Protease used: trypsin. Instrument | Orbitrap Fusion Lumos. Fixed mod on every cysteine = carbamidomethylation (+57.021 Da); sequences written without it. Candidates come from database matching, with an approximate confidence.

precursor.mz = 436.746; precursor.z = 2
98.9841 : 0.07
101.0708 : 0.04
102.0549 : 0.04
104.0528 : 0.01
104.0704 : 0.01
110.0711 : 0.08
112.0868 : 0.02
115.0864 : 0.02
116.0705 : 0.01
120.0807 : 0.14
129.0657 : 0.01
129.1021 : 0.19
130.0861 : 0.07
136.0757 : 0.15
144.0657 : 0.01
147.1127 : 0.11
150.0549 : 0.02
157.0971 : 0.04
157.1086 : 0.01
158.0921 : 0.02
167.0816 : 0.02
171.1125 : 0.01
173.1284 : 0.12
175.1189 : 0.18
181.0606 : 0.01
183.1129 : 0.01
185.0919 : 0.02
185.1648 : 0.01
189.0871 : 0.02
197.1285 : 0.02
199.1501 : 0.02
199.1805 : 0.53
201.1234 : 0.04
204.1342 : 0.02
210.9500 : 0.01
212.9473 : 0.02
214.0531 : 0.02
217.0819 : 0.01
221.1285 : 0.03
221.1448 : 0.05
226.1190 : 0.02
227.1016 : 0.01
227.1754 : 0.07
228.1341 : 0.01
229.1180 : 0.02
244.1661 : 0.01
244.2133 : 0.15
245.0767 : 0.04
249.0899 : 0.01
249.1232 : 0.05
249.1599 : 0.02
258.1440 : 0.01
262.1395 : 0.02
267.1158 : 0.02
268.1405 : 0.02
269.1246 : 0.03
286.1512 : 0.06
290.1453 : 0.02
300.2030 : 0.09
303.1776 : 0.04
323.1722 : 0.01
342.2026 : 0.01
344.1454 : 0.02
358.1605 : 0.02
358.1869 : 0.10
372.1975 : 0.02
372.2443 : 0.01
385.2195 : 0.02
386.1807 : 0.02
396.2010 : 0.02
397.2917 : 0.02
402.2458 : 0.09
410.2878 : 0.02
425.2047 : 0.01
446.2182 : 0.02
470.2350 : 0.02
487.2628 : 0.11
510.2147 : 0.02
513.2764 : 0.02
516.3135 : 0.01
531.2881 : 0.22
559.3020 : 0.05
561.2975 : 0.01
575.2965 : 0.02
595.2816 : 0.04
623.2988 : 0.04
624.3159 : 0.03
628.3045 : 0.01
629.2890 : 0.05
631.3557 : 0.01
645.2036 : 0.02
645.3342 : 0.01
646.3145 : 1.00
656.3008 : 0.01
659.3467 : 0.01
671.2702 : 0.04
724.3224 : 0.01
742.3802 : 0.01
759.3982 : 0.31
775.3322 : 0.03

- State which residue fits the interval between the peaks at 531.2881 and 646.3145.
  Measured gap 115.0264 versus residue mass 115.0269: a match to aspartate (D).

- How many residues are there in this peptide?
  Peptide length = 7 residues.

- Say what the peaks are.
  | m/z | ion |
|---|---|
| 101.0708 | imm Q |
| 102.0549 | imm E |
| 112.0868 | imm R-NH3 |
| 157.1086 | y1-H2O |
| 158.0921 | y1-NH3 |
| 175.1189 | y1 |
| 199.1805 | a2 |
| 201.1234 | ID-CO internal |
| 217.0819 | DE-CO internal |
| 227.1754 | b2 |
| 228.1341 | VQ internal |
| 229.1180 | ID internal |
| 245.0767 | DE internal |
| 286.1512 | y2-NH3 |
| 303.1776 | y2 |
| 342.2026 | b3 |
| 344.1454 | DEV internal |
| 358.1605 | IDE internal |
| 385.2195 | y3-NH3 |
| 402.2458 | y3 |
| 513.2764 | y4-H2O |
| 531.2881 | y4 |
| 628.3045 | y5-H2O |
| 629.2890 | y5-NH3 |
| 646.3145 | y5 |
| 759.3982 | y6 |

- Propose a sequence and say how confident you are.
  IIDEVQR, probability 99%

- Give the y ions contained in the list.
  y1, y2, y3, y4, y5 and y6.